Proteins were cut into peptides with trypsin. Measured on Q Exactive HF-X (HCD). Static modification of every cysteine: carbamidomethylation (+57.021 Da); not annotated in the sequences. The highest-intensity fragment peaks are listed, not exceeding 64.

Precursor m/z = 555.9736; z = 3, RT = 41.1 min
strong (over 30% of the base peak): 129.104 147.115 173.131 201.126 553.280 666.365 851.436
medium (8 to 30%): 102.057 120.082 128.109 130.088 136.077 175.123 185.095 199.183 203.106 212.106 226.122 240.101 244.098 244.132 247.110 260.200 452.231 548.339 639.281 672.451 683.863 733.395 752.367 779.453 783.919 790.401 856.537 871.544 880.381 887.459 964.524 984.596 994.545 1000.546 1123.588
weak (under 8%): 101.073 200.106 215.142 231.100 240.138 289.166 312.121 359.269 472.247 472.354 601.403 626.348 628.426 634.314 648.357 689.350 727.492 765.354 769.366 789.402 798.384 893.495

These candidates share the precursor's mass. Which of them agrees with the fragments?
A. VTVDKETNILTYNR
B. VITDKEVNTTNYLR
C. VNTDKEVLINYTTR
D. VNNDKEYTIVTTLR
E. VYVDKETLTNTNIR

VTVDKETNILTYNR (A). The counts of b and y ions that match are 15 for A, 3 for B, 1 for C, 1 for D and 1 for E.

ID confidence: 0.99
Ions assigned: y1 +R = 175.123, y2 +N = 289.166, y3 +Y = 452.231, y4 +T = 553.280, y5 +L = 666.365, y6 +I = 779.453, y7 +N = 893.495, y8 +T = 994.545, y9 +E = 1123.588, y10++ +K = 626.348, y11++ +D = 683.863, y12++ +V = 733.395, y13++ +T = 783.919, b2 +VT = 201.126, b8 = 887.459, b9 +I = 1000.546, y5-H2O = 648.357, a2 = 173.131, internal ET-CO = 203.106, internal LT = 215.142, internal ET = 231.100, internal DK = 244.132, internal VDKE = 472.247, imm. E = 102.057, imm. Y = 136.077
Likely interfering peptide: KQEVNILLR/2 at m/z 556.85, with y5 = 628.426, y6 = 727.492, y7 = 856.537, y8 = 984.596